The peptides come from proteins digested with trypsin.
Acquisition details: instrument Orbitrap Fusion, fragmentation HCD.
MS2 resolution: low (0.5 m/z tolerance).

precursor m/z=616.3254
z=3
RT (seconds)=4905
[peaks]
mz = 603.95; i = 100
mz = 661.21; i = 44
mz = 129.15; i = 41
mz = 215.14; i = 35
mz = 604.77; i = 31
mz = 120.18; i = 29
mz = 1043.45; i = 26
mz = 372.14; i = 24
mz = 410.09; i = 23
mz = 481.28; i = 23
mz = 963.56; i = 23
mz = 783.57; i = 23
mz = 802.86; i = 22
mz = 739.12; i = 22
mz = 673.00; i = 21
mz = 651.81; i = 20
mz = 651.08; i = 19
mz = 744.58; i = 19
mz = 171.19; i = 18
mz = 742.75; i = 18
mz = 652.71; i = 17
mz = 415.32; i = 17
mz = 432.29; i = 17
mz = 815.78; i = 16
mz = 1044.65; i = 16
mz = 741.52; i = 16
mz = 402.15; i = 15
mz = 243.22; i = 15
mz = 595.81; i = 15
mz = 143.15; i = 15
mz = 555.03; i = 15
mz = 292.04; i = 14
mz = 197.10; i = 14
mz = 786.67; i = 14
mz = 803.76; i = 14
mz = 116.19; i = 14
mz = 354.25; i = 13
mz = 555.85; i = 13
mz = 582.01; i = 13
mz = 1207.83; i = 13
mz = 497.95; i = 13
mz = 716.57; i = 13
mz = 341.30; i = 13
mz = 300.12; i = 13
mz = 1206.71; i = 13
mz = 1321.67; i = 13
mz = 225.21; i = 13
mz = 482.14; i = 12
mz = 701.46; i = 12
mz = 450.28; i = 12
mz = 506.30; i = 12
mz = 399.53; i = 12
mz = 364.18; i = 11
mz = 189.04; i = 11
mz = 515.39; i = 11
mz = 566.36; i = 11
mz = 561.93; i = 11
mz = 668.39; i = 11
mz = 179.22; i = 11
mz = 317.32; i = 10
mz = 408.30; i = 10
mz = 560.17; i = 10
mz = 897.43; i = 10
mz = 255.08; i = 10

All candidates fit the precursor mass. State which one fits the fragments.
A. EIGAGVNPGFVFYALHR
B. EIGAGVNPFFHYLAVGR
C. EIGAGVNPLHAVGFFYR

The answer is B.

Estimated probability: 99%
Peak assignments:
120.18  immonium F
215.14  a2
225.21  b2-H2O
243.22  b2
300.12  b3
402.15  y4
408.30  y7(2+)
515.39  y5
603.95  y10(2+)
661.21  y11(2+)
739.12  y13(2+)
802.86  y15(2+)
1206.71  y10